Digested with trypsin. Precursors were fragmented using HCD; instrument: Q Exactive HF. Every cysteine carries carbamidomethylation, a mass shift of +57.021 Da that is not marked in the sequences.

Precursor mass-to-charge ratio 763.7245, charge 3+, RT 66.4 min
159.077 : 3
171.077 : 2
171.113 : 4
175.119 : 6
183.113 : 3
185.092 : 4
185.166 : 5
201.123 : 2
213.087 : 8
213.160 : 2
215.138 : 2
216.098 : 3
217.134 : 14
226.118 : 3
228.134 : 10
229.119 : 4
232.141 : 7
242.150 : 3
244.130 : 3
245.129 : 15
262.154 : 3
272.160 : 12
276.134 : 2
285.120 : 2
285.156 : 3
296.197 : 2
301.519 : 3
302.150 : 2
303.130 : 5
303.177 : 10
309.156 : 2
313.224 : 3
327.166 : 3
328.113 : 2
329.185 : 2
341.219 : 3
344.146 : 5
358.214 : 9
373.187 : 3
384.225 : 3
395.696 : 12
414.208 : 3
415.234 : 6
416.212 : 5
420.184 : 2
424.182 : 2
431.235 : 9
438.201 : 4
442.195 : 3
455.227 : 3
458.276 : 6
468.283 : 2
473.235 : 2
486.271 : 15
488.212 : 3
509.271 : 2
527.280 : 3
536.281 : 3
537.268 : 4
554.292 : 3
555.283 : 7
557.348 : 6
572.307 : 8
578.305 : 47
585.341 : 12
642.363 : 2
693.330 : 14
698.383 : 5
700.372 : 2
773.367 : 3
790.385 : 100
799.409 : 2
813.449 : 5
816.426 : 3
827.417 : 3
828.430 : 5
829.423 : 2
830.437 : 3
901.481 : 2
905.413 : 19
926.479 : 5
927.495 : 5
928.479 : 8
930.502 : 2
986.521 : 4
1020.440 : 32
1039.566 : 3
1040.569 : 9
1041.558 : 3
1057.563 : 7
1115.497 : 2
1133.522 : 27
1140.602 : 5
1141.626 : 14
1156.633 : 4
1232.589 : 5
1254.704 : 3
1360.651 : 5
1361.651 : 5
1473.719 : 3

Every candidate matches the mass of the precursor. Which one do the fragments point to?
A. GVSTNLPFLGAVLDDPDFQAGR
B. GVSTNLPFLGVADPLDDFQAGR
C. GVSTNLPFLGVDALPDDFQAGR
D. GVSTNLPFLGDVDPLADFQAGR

A. Matched b and y ions: 18 for A, 14 for B, 13 for C and 12 for D.

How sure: firm
What each peak is: 171.11 LG internal; 175.12 y1; 185.09 DP-CO internal; 185.17 VL-CO internal; 201.12 LD-CO internal; 213.09 DP internal; 213.16 VL internal; 216.10 TN internal; 217.13 PF-CO internal; 226.12 b3-H2O; 228.13 NL internal; 229.12 LD internal; 232.14 y2; 242.15 LGA internal; 244.13 b3; 245.13 PF internal; 276.13 FQ internal; 285.12 STN-H2O internal; 303.13 STN internal; 303.18 y3; 327.17 b4-H2O; 328.11 DDP internal; 329.19 TNL internal; 341.22 LGAV internal; 344.15 LDD internal; 358.21 LPF internal; 395.70 y7++; 414.21 y4-NH3; 415.23 PFLG internal; 416.21 STNL internal; 431.24 y4; 442.20 b5-NH3; 486.27 PFLGA internal; 488.21 PDFQ internal; 554.29 b6-H2O; 555.28 b6-NH3; 572.31 b6; 578.31 y5; 585.34 PFLGAV internal; 693.33 y6; 790.39 y7; 816.43 b8; 905.41 y8; 1020.44 y9; 1039.57 b11-H2O; 1057.56 b11; 1133.52 y10; 1156.63 b12; 1232.59 y11; 1360.65 y13; 1361.65 y13 M+1